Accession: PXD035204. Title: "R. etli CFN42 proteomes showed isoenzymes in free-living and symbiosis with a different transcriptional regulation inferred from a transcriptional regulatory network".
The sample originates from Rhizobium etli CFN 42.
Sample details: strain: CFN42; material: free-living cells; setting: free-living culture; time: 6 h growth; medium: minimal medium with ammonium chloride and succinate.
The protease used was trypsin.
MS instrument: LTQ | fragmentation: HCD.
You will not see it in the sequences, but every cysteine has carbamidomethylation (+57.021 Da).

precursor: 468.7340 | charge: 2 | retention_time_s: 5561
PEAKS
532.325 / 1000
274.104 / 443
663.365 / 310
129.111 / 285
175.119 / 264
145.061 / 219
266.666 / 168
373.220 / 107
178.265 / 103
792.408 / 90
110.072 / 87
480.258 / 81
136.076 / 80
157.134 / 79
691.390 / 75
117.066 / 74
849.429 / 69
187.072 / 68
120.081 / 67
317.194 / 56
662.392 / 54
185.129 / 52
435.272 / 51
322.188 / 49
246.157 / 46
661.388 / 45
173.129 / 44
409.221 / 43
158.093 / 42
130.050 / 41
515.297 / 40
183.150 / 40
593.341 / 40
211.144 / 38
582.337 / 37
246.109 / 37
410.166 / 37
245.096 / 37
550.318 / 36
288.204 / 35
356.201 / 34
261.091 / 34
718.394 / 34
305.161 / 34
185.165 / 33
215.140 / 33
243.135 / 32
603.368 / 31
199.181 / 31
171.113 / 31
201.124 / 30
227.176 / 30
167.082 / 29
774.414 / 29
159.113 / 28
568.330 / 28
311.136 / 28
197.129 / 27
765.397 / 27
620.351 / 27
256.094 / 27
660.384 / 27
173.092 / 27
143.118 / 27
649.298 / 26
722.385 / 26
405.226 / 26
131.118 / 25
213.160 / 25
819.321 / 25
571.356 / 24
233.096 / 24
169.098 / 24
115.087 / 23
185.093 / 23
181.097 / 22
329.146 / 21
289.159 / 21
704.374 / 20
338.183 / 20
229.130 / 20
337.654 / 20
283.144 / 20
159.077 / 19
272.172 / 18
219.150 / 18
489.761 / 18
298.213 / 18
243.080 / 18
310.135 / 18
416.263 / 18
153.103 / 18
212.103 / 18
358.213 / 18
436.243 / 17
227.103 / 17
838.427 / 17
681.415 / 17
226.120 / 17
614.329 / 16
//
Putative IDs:
1. SGEMPLFR, probability 99%
Chemical formula: C41H65N11O12S
Calculated monoisotopic mass: 935.4535 Da
Mass error: -0.0 ppm
Share of listed intensity explained: 54%
Bonds covered: 7 of 7
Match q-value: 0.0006
Protein match: Hypothetical conserved protein (RHE_CH03942, Q2K399)
Protein positions: 80-87
Taxon: Rhizobium etli
Precursor neutral mass: 935.453 Da
Order not shown by the fragments: none
Marked peaks:
117.066	a2
120.081	Imm-F
145.061	b2
158.093	y1-NH3
159.077	GE-CO internal
175.119	y1
183.150	PL-CO internal
187.072	GE internal
211.144	PL internal
233.096	EM-CO internal
243.080	EM-H2O internal
246.109	a3
256.094	b3-H2O
261.091	EM internal
266.666	y4++
274.104	b3
305.161	y2-NH3
322.188	y2
358.213	PLF internal
435.272	y3
515.297	y4-NH3
532.325	y4
663.365	y5
792.408	y6
849.429	y7